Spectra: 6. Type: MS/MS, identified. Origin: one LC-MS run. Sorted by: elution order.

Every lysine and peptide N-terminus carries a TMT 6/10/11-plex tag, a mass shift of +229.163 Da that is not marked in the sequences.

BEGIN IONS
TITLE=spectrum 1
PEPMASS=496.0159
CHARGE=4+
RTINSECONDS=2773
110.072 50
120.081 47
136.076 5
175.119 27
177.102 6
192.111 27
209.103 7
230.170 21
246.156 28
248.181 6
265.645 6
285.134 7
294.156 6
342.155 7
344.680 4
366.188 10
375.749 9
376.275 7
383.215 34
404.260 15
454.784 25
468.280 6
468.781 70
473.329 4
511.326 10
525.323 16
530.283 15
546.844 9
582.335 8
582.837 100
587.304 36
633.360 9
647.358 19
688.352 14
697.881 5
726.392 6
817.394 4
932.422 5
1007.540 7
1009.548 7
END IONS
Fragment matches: 110.072 immonium H, 120.081 immonium F, 136.076 immonium Y, 175.119 y1, 192.111 y3(2+), 209.103 internal HA, 230.170 whole tag, 246.156 y2, 265.645 y4(2+), 285.134 internal FH, 294.156 y5(2+), 342.155 internal GFH, 344.680 y6(2+), 366.188 y3-NH3, 375.749 b2(2+), 383.215 y3, 404.260 b3(2+), 468.781 b4(2+), 525.323 b5(2+), 530.283 y4, 582.837 b6(2+), 587.304 y5, 647.358 b7(2+), 688.352 y6, 697.881 b8(2+), 726.392 b9(2+), 817.394 y7, 932.422 y8
Top candidate: YKGELDETGFHAR, 99%

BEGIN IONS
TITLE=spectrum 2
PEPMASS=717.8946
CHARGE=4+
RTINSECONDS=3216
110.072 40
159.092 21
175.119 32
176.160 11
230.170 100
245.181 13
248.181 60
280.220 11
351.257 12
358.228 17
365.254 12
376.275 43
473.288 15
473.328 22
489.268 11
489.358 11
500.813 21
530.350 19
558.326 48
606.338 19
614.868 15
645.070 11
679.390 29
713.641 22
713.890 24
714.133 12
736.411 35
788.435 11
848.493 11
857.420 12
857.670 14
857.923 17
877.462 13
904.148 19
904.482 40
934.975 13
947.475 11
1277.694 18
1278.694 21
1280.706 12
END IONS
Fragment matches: 110.072 immonium H, 159.092 immonium W, 175.119 y1, 230.170 whole tag, 365.254 b3(2+), 473.288 y6(2+), 500.813 b6(2+), 558.326 b7(2+), 606.338 y8(2+), 614.868 b8(2+), 679.390 b9(2+), 713.641 p-NH3(4+), 713.890 p-NH3(4+) M+1, 714.133 p-NH3(4+) M+2, 736.411 b10(2+), 877.462 y12(2+), 934.975 y13(2+)
Top candidate: KAAGVDDLENWHEGKENIR, 99%

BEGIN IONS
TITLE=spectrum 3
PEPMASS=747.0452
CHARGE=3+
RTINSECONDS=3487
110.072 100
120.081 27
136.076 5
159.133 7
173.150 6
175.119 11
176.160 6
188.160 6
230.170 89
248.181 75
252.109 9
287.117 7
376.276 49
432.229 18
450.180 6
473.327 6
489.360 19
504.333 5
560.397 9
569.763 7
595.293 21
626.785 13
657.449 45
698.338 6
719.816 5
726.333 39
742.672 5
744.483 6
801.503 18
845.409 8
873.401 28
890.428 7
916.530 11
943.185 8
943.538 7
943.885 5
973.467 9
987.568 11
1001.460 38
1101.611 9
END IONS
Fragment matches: 110.072 immonium H, 120.081 immonium F, 136.076 immonium Y, 230.170 whole tag, 252.109 internal HN, 376.276 y1, 432.229 b2, 489.360 y2, 560.397 y3, 569.763 b7(2+), 595.293 b3, 626.785 b8(2+), 657.449 y4, 698.338 a4, 719.816 b10(2+), 726.333 b4, 744.483 y5, 801.503 y6, 845.409 a5, 873.401 b5, 916.530 y7, 973.467 a6, 987.568 y8, 1001.460 b6, 1101.611 y9
Top candidate: SDYMFQHNADGSPALK, 99%

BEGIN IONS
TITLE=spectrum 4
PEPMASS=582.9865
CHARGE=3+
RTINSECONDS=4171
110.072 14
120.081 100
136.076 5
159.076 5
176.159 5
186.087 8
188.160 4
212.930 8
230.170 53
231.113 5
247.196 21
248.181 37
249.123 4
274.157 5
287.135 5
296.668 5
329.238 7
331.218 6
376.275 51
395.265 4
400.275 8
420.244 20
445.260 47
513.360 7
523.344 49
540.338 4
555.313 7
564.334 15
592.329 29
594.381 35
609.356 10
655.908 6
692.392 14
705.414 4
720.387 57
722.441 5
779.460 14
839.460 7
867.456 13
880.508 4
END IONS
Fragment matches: 120.081 immonium F, 159.076 internal TG, 186.087 internal GQ, 230.170 whole tag, 231.113 internal FT-H2O, 249.123 internal FT, 287.135 internal TGQ, 331.218 b1, 376.275 y1, 445.260 b2, 523.344 y2, 564.334 a3, 592.329 b3, 594.381 y3, 692.392 a4, 705.414 y4-NH3, 720.387 b4, 722.441 y4, 779.460 y5, 839.460 a5, 867.456 b5, 880.508 y6
Top candidate: TNFQFTGQAFK, 99%

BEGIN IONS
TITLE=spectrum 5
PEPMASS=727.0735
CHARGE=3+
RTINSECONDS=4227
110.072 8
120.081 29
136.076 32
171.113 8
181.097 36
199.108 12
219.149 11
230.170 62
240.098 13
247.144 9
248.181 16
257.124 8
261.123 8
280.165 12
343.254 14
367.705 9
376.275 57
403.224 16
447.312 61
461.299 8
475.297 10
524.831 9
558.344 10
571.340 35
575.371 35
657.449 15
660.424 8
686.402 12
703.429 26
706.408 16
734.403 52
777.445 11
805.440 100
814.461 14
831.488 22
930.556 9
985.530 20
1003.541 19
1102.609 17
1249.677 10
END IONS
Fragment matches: 120.081 immonium F, 136.076 immonium Y, 171.113 internal PT-CO, 181.097 internal PT-H2O, 199.108 internal PT, 219.149 internal VF-CO, 230.170 whole tag, 247.144 internal VF, 257.124 internal QQ, 343.254 b1, 376.275 y1, 447.312 y2, 558.344 y3-NH3, 571.340 b4, 575.371 y3, 686.402 y4-NH3, 703.429 y4, 706.408 a5, 734.403 b5, 777.445 a6, 805.440 b6, 814.461 y5-NH3, 831.488 y5, 930.556 y6, 985.530 b8-H2O, 1003.541 b8, 1102.609 b9, 1249.677 b10
Top candidate: LGGNYAPTVFVQQQAK, 99%

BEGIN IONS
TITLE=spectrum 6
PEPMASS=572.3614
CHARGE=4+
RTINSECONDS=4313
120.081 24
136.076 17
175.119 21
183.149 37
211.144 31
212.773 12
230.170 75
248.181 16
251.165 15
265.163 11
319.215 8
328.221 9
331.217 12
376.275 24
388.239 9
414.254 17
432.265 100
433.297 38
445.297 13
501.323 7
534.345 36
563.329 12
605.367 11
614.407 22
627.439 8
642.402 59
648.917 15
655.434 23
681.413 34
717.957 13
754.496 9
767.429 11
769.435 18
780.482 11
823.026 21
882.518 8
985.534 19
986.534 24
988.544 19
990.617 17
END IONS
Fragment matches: 120.081 immonium F, 183.149 internal PI-CO, 211.144 internal PI, 230.170 whole tag, 331.217 b1, 376.275 y1, 414.254 b2-H2O, 432.265 b2, 433.297 y2, 445.297 internal SK, 501.323 a3, 534.345 y3, 614.407 a4, 642.402 b4, 648.917 b8(2+), 655.434 internal PISK, 681.413 y4, 717.957 y9(2+), 780.482 y5, 823.026 y11(2+), 990.617 y7
Top candidate: TTPIPISKPLVFTGK, 99%

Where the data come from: The sample material stems from Equus caballus. Conditions of this sample: strain: Warmblood; material: gluteus medius muscle; mixed groups: myofibrillar myopathy and control horses in one TMT10 set; extract: RIPA buffer protein extract, tryptic peptides. Peptides were produced with trypsin as the protease. The measurements were made on Q Exactive HF.